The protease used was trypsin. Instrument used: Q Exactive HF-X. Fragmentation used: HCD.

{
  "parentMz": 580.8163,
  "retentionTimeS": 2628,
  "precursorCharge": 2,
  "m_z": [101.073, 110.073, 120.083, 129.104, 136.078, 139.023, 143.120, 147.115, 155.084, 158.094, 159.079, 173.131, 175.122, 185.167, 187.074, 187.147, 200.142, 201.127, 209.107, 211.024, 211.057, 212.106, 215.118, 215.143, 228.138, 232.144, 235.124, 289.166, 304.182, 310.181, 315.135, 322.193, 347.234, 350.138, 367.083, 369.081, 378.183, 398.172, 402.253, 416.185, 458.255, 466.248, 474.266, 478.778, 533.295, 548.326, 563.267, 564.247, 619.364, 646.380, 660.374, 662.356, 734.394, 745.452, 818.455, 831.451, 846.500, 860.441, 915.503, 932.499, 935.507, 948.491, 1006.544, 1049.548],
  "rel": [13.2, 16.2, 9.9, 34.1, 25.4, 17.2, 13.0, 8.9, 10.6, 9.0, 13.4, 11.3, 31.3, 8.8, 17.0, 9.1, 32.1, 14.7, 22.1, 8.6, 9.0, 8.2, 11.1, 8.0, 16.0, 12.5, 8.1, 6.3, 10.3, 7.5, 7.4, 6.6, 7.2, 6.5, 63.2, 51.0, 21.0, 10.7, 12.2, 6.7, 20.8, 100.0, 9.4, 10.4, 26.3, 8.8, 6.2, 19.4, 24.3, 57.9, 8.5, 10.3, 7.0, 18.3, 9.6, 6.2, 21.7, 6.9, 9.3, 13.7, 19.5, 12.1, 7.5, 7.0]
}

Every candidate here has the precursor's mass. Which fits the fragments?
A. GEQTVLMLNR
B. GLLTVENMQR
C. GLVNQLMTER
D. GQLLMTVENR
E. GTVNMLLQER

The answer is A, GEQTVLMLNR. Matched b and y ions: 10 for A, 1 for B, 1 for C, 2 for D and 2 for E.

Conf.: 99%
Labelled peaks: y1 175.12 | y2 289.17 | y3 402.25 | y4 533.30 | y5 646.38 | y6 745.45 | y7 846.50 | b2 187.07 | b3 315.14 | b4 416.19 | y1-NH3 158.09 | y8-H2O²⁺ 478.78 | b4-H2O 398.17 | a2 159.08 | immonium Q 101.07